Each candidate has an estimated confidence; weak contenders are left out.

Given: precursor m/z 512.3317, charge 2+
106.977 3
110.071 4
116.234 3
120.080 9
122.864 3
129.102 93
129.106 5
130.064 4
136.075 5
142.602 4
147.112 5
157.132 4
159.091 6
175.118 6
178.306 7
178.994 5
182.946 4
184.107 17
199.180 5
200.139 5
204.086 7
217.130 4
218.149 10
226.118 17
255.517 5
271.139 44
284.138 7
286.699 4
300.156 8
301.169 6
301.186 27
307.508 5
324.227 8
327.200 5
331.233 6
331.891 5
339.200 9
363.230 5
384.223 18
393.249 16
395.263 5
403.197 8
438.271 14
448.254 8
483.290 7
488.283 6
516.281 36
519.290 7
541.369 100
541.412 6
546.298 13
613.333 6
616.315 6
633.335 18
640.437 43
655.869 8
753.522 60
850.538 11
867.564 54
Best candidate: (+57.02)-VNIVPILAK
Probability: 0.45
Next best: (+57.02)-VNIVPLIAK (prob. 0.45); anything else (prob. 0.10)
The I/L forms fit the peaks equally well.
Neutral mass: 1022.649 Da
Identified fragments for the first candidate: 129.102 is a(1), 147.112 is y(1), 200.139 is y(2)-H2O, 218.149 is y(2), 271.139 is b(2), 324.227 is int(PIL), 327.200 is int(NIV), 331.233 is y(3), 384.223 is b(3), 395.263 is int(PILA), 483.290 is b(4), 541.369 is y(5), 640.437 is y(6), 753.522 is y(7), 850.538 is y(8)-NH3, 867.564 is y(8)

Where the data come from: This sample is of Homo sapiens origin. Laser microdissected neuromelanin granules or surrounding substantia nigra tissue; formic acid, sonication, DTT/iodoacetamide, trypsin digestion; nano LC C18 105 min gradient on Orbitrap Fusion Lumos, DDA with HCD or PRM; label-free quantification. The peptides come from proteins digested with trypsin. MS/MS on Orbitrap Fusion Lumos, fragmentation by HCD.